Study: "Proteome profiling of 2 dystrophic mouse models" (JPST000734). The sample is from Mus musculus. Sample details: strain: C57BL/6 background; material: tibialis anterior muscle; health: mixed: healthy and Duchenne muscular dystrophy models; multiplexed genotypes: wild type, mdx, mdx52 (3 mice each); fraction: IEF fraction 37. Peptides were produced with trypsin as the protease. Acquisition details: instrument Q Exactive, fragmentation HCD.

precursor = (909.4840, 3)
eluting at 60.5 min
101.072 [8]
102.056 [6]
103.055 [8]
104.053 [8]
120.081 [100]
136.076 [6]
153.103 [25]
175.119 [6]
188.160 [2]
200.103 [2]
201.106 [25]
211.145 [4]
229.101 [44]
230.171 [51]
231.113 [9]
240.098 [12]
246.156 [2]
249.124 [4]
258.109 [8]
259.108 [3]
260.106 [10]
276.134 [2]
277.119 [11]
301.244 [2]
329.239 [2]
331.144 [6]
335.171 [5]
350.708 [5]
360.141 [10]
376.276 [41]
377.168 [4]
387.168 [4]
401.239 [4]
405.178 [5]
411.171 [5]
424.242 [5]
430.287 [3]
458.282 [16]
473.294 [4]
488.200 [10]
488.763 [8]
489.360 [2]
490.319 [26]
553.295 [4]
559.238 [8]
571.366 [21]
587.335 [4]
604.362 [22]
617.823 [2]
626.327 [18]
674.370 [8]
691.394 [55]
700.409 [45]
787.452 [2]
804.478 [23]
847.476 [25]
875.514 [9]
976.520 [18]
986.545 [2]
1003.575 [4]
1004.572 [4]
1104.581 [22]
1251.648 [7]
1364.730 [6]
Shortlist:
- [TMT6plex]-K[Succinyl]IEFEQFLPMMQAISNNK[TMT6plex] [90%]
Calculated mass: 2725.4225 Da | Error: +2.8 ppm | Protein's organism: Mus musculus | Neutral mass: 2725.430 Da
Explained peaks: 376.276 [y1], 490.319 [y2], 604.362 [y3], 691.394 [y4], 804.478 [y5], 875.514 [y6], 1003.575 [y7], 458.282 [b1], 571.366 [b2], 700.409 [b3], 350.708 [b3^2], 847.476 [b4], 424.242 [b4^2], 976.520 [b5], 488.763 [b5^2], 1104.581 [b6], 1251.648 [b7], 626.327 [b7^2], 1364.730 [b8], 473.294 [y2-NH3], 587.335 [y3-NH3], 674.370 [y4-NH3], 787.452 [y5-NH3], 986.545 [y7-NH3], 430.287 [a1], 200.103 [internal QA], 201.106 [internal PM-CO], 211.145 [internal LP], 229.101 [internal PM], 240.098 [internal EQ-H2O], 249.124 [internal EF-CO], 258.109 [internal EQ], 259.108 [internal EF-H2O], 260.106 [internal MQ], 276.134 [internal QF], 277.119 [internal EF], 331.144 [internal MQA], 360.141 [internal PMM], 387.168 [internal FEQ-H2O], 405.178 [internal FEQ], 488.200 [internal PMMQ], 559.238 [internal PMMQA], 101.072 [Imm-Q], 102.056 [Imm-E], 104.053 [Imm-M], 120.081 [Imm-F], 230.171 [tag ion], 1004.572 [y7 13C]